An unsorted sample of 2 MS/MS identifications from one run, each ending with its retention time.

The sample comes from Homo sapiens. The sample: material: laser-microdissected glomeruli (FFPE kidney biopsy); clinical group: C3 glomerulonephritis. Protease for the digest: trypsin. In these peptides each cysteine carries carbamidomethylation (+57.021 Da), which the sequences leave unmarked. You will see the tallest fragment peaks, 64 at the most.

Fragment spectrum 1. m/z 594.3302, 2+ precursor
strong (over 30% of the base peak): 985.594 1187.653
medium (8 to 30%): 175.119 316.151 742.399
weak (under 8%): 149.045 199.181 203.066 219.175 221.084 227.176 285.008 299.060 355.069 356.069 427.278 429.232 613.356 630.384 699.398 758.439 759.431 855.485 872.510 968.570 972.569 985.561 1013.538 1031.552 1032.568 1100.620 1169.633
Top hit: SDLLEWIRR
Match confidence: 0.99
Assigned peaks:
| m/z | ion |
|---|---|
| 175.12 | y1 |
| 199.18 | internal LL-CO |
| 203.07 | b2 |
| 227.18 | internal LL |
| 316.15 | b3 |
| 427.28 | y3-NH3 |
| 429.23 | b4 |
| 613.36 | y4-NH3 |
| 630.38 | y4 |
| 742.40 | y5-NH3 |
| 759.43 | y5 |
| 855.49 | y6-NH3 |
| 872.51 | y6 |
| 968.57 | y7-NH3 |
| 985.59 | y7 |
| 1013.54 | b8 |
| 1100.62 | y8 |
| 1187.65 | parent |
RT (min): 68.8

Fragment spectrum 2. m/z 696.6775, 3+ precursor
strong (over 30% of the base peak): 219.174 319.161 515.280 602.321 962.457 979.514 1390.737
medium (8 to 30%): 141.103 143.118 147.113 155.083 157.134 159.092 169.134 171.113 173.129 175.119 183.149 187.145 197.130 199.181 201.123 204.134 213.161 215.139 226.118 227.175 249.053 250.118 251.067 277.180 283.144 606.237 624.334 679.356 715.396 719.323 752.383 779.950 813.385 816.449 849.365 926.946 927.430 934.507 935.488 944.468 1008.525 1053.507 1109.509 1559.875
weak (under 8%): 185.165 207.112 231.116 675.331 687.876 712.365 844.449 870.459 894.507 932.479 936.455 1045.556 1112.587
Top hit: DKPTYDEIFYTLSPVN[Deamidated]GK
Match confidence: 0.99
Assigned peaks:
| m/z | ion |
|---|---|
| 147.11 | y1 |
| 204.13 | y2 |
| 226.12 | b2-H2O |
| 319.16 | y3 |
| 515.28 | y5 |
| 602.32 | y6 |
| 715.40 | y7 |
| 719.32 | internal PTYDEI |
| 816.45 | y8 |
| 849.37 | b7 |
| 962.46 | b8 |
| 979.51 | y9 |
| 1109.51 | b9 |
RT (min): 68.4